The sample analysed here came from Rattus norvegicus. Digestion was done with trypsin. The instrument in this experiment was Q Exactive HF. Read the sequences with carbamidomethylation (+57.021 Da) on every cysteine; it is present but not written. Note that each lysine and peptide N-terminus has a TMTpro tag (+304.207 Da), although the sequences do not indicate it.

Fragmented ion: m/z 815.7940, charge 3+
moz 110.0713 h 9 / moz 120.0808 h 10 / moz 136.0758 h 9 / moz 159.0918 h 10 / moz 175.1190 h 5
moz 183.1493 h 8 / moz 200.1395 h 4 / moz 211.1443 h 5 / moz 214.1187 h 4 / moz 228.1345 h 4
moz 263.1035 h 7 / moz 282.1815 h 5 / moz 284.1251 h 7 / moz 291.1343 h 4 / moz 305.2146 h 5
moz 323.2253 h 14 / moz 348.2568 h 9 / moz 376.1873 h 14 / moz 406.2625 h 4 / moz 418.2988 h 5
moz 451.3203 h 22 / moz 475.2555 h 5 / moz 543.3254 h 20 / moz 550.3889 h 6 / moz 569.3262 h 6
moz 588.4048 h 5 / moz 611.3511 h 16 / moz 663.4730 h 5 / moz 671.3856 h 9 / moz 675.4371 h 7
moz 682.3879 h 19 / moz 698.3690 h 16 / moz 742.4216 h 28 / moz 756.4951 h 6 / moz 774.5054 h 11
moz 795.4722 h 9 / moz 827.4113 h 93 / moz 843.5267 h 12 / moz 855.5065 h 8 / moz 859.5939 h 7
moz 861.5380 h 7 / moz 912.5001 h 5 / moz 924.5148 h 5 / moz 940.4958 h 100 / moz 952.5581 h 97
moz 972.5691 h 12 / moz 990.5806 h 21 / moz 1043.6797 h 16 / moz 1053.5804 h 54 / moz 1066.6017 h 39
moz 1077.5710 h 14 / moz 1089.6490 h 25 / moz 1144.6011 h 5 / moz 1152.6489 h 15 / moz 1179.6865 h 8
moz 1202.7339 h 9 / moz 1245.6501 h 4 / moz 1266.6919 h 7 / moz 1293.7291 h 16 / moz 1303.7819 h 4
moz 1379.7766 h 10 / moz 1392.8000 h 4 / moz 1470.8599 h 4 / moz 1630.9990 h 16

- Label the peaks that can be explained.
  immonium Y at 136.0758; y1 at 175.1190; int(PI-CO) at 183.1493; int(NL-CO) at 200.1395; int(PI) at 211.1443; int(VN) at 214.1187; int(NL) at 228.1345; int(PIA) at 282.1815; intact tag at 305.2146; b1 at 406.2625; y5 at 543.3254; b2 at 569.3262; y6 at 671.3856; b3 at 698.3690; y7 at 742.4216; b4 at 827.4113; y8 at 855.5065; a5 at 912.5001; b5 at 940.4958; y9 at 952.5581; b6 at 1053.5804; y10 at 1066.6017; b7 at 1152.6489; y11 at 1179.6865; b8 at 1266.6919; y12 at 1293.7291; b9 at 1379.7766; y13 at 1392.8000

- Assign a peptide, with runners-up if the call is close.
  1. TYEELLVNLNPIAQPLASR	99%

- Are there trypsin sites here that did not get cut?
  Zero.

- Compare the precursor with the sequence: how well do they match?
  m/z calculated: 815.7939. Resulting error: +0.1 ppm.

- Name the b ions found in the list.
  b1, b2, b3, b4, b5, b6, b7, b8 and b9.

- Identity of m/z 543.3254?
  Ion: y5. m/z: 543.3254. Corresponds to the last 5 residues (PLASR), charge 1+.